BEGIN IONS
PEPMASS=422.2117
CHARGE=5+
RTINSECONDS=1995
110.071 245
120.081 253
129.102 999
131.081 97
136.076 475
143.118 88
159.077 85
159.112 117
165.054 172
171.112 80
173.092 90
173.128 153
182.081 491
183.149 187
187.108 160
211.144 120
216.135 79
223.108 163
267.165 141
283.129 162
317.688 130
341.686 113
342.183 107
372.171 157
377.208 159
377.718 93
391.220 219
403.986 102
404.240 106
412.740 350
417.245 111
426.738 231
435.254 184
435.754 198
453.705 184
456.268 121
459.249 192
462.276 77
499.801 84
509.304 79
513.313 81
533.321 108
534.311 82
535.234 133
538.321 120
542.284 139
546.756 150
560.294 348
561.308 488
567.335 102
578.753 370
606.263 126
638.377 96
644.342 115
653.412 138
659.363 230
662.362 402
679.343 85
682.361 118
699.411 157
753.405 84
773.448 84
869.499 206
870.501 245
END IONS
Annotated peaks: y5(2+) at 372.171; y6(2+) +Y at 453.705; y7(2+) +Y at 535.234; y8(2+) +S at 578.753; y16(3+) at 679.343; b3 +ARN at 342.183; b5 +PK at 567.335; b6 +D at 682.361; b6(2+) at 341.686; b7(2+) +V at 391.220; b8(2+) +A at 426.738; y4-CH4SO at 542.284; y8-CH4SO(2+) at 546.756; immonium H at 110.071; immonium F at 120.081; immonium Y at 136.076
Leading candidate: ARNPKDVAVSYYHFHRM(+15.99)
Assignment confidence: confident, 99%
PTMs: oxidation on M17; Bonds covered: 10 of 16; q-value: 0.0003; From protein: Sulfotransferase 1A3 (SULT1A3, P0DMM9); Residues: 129-145; Measured neutral mass: 2106.022 Da
Apparently also in the isolation window: ASKSVNVKPLVTHRF/4 at m/z 421.50, with b2 at 159.077; y3 at 459.249; y4 at 560.294; y5 at 659.363; y7 at 869.499

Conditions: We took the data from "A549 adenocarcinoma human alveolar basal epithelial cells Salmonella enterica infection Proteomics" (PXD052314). The study covers Escherichia coli and Homo sapiens. Conditions of this sample: strain: A549; material: cells. The peptides went into the measurement without being digested by a protease. The measurements used Orbitrap Exploris 480 as the mass spectrometer and HCD for fragmentation.